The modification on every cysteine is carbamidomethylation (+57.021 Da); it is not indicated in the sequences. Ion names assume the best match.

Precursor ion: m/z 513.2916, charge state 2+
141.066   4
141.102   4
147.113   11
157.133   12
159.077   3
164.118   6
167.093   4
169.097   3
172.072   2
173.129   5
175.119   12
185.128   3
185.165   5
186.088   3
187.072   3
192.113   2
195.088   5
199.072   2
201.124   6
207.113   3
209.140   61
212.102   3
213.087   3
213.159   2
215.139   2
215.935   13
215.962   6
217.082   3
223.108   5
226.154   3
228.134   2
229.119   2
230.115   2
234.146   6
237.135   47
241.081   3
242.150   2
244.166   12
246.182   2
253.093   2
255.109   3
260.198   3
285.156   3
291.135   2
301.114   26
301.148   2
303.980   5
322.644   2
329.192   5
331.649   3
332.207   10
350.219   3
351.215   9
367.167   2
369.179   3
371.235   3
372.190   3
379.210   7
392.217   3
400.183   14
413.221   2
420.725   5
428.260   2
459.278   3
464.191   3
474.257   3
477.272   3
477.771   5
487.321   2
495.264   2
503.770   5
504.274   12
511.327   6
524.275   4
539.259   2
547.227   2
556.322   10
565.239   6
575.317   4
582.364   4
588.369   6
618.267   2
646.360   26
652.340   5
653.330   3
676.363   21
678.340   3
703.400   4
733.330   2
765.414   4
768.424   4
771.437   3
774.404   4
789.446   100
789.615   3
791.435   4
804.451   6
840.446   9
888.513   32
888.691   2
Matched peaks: 175.119 y1, 575.317 y5, 676.363 y6, 789.446 y7, 888.513 y8, 237.135 b2, 350.219 b3, 771.437 y7-18, 332.207 b3-18, 209.140 a2, 185.165 internal-VL-28, 213.159 internal-VL, 215.139 internal-LT
Putative peptide: HVLTTLGER
Est. probability: 99%
PTMs: none
Monoisotopic mass: 1024.5665 Da
Precursor mass error: +2.0 ppm
Backbone bonds with an ion: 5 of 8
Source protein: Myosin light chain 6B (MYL6B, Q148H2)
Position in protein: 171-179
Neutral mass: 1024.569 Da
Stretches of unproven order: T5-E8
Likely also present: GENGLGAVPGR (2+), giving 187.072 b2, 301.114 b3, 329.192 y3, 428.260 y4, 556.322 y6

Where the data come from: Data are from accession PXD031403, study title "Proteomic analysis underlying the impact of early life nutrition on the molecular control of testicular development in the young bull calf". The sample was obtained from Bos taurus. Recorded for this sample: material: testes parenchyma. Enzymatic digestion was performed using trypsin. Peptides were fragmented with HCD and the spectra were recorded on Q Exactive.